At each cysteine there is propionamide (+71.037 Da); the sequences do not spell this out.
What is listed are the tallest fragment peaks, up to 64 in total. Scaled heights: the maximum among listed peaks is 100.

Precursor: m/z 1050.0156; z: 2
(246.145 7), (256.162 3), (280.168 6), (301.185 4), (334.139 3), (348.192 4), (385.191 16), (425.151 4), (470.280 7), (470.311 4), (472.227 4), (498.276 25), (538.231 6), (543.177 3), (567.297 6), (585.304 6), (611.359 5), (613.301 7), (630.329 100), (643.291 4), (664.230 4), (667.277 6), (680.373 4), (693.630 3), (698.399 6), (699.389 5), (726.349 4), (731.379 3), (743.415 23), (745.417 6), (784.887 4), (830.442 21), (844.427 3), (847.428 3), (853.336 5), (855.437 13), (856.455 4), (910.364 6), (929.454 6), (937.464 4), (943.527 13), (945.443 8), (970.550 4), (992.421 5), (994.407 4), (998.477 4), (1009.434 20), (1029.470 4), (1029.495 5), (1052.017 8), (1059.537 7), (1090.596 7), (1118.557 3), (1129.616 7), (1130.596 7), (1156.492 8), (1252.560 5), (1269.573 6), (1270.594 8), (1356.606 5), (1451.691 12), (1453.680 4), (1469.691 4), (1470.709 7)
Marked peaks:
246.145  y2
348.192  int. FLS
385.191  int. LPC
425.151  b4
498.276  int. LPCI
538.231  b5
613.301  y5-NH3
630.329  y5
667.277  b6
743.415  y6
830.442  y7
910.364  b8
943.527  y8
992.421  b9-NH3
1009.434  b9
1090.596  y9
1156.492  b10
1252.560  b11-NH3
1269.573  b11
1356.606  b12
1451.691  b13-H2O
1469.691  b13
Best candidate: GM[Oxidation]YGIENEVFLSLPCILN [0.99]
Chemical formula: C94H147N21O29S2 | Precursor error: +2.5 ppm | Explained intensity: 60% | Bonds covered: 10 of 17 | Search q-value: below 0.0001 | Protein match: L-lactate dehydrogenase B chain (LDHB, P07195) | Species: Homo sapiens

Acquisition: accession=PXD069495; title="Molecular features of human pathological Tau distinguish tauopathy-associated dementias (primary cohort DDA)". The analysed material came from Homo sapiens. Conditions of this sample: material: cerebral cortex; clinical group: chronic traumatic encephalopathy; extract: sarkosyl-insoluble fraction. Proteins were proteolysed with trypsin. Note that the instrument was timsTOF Pro.